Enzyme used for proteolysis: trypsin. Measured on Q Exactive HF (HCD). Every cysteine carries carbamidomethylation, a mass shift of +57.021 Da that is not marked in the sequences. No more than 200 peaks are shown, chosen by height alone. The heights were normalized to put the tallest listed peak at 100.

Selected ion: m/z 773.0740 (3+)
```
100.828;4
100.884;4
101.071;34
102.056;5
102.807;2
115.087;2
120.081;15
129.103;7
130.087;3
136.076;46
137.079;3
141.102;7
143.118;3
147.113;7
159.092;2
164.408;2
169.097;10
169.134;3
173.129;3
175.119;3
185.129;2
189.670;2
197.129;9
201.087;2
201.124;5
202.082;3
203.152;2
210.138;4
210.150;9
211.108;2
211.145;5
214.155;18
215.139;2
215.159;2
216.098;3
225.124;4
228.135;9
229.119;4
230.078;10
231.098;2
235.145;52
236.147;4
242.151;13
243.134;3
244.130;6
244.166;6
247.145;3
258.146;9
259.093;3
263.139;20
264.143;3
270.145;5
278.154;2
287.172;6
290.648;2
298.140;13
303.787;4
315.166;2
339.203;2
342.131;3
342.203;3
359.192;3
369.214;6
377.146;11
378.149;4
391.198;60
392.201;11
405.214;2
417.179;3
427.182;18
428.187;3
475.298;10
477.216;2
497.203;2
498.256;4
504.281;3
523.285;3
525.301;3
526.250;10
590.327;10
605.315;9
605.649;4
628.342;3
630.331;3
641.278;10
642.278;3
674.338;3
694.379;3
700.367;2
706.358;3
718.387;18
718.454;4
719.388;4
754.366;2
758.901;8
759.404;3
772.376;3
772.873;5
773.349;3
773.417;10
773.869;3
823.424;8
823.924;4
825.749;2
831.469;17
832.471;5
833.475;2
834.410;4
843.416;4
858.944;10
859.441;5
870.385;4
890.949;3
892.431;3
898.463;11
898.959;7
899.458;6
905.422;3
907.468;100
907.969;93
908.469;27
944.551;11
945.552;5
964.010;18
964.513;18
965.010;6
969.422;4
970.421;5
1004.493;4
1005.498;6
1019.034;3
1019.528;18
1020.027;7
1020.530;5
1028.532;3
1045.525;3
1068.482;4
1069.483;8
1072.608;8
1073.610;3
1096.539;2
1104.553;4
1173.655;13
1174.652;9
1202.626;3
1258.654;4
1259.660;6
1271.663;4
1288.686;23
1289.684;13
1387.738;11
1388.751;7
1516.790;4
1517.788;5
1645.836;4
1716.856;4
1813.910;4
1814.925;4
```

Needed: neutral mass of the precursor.
2316.200 Da, calculated as (m/z − 1.00728) × 3.

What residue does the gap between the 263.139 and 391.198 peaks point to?
Delta = 128.059; match: glutamine (Q) (residue mass 128.059).

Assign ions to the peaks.
147.113,y1
475.298,y4
590.327,y5
718.387,y6
831.469,y7
944.551,y8
1072.608,y9
1173.655,y10
1288.686,y11
1387.738,y12
694.379,y12^2
1516.790,y13
758.901,y13^2
1645.836,y14
823.424,y14^2
1716.856,y15
858.944,y15^2
1813.910,y16
907.468,y16^2
964.010,y17^2
263.139,b2
391.198,b3
504.281,b4
129.103,y1-H2O
130.087,y1-NH3
700.367,y6-H2O
1271.663,y11-NH3
898.463,y16-H2O^2
1019.034,y18-H2O^2
1019.528,y18-NH3^2
235.145,a2
141.102,internal-PA-CO
169.097,internal-PA
201.087,internal-AE
201.124,internal-EV-CO
211.108,internal-EV-H2O
211.145,internal-LP
214.155,internal-QL-CO
228.135,internal-VQ
229.119,internal-EV
231.098,internal-EE-CO
242.151,internal-QL
259.093,internal-EE
298.140,internal-PAE
339.203,internal-QLP
427.182,internal-PAEE
526.250,internal-PAEEV
641.278,internal-PAEEVD
101.071,imm(Q)
102.056,imm(E)
136.076,imm(Y)
137.079,imm(Y) isotope
215.159,internal-QL-CO isotope
236.147,a2 isotope
264.143,b2 isotope
392.201,b3 isotope
428.187,internal-PAEE isotope
642.278,internal-PAEEVD isotope
719.388,y6 isotope
759.404,y13^2 isotope
823.924,y14^2 isotope
832.471,y7 isotope
833.475,y7 2nd isotope
859.441,y15^2 isotope
898.959,y16-H2O^2 isotope
899.458,y16-H2O^2 2nd isotope
907.969,y16^2 isotope
908.469,y16^2 2nd isotope
945.552,y8 isotope
964.513,y17^2 isotope
965.010,y17^2 2nd isotope
1020.027,y18-NH3^2 isotope
1020.530,y18-NH3^2 2nd isotope
1073.610,y9 isotope
1174.652,y10 isotope
1289.684,y11 isotope
1388.751,y12 isotope
1517.788,y13 isotope
1814.925,y16 isotope

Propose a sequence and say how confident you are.
YVQLPAEEVDTQLLQDATRK [99%]

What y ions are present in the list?
y1, y4, y5, y6, y7, y8, y9, y10, y11, y12, y13, y14, y15, y16 and y17.

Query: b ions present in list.
b2, b3 and b4.

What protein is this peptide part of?
U6 snRNA-associated Sm-like protein LSm2 (LOC116289196, A0A6P8H6B6, Actinia tenebrosa), residues 69 to 88.

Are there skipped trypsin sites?
1: after R19.